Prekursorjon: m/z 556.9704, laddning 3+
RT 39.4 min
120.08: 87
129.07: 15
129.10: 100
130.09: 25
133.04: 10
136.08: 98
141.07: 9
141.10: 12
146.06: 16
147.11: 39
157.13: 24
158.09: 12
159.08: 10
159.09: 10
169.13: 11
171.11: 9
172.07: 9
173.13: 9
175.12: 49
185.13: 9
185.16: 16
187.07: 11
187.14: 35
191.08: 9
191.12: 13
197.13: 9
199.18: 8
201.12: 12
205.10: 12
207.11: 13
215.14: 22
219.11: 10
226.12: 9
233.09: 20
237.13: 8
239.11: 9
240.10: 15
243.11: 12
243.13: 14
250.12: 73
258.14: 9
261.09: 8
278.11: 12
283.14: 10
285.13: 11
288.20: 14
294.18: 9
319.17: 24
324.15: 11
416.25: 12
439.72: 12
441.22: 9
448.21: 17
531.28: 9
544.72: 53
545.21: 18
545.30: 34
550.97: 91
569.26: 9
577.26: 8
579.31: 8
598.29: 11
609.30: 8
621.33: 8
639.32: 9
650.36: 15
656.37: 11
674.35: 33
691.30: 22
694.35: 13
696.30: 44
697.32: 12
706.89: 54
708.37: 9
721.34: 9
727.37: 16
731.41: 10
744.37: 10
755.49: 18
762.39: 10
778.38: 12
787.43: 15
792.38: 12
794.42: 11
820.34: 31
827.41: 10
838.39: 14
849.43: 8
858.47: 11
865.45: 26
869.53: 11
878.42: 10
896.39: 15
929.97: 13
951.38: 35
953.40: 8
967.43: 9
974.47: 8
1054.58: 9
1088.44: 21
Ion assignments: y1 +R 175.12 | y4 +ELQ 545.30 | y5 +E 674.35 | y6 +L 787.43 | y7 +A 858.47 | y9 +PV 1054.58 | y11 2+ +TR 656.37 | y12 2+ +T 706.89 | y1-NH3 158.09 | b2-H2O 239.11 | b2-NH3 240.10 | b5-NH3 598.29 | b7-NH3 794.42 | b8-NH3 865.45 | parent-H2O 3+ 550.97
Candidate: QQTTRPVALEELQR - 99%
PTMs: none; Elemental formula: C70H121N23O24; Monoisotopic mass: 1667.8955 Da; Precursor mass error: -3.7 ppm; Intensity explained: 21%; From protein: EF-hand domain-containing protein (A0A7M7TBU1); Residues: 24-37; Protein's organism: Nasonia vitripennis; Order not shown by the fragments: T4-R5, P6-V7, E11-Q13
Probable co-eluting peptide: NYGFVHMENEESGR/3 at m/z 556.91, with b2 278.11 | y3 319.17 | y4 448.21 | y5 577.26 | y6 691.30 | y7 820.34 | y8 951.38 | y9 1088.44

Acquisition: Source species: Nasonia vitripennis. Protease for the digest: trypsin. Instrument for these spectra: Q Exactive HF.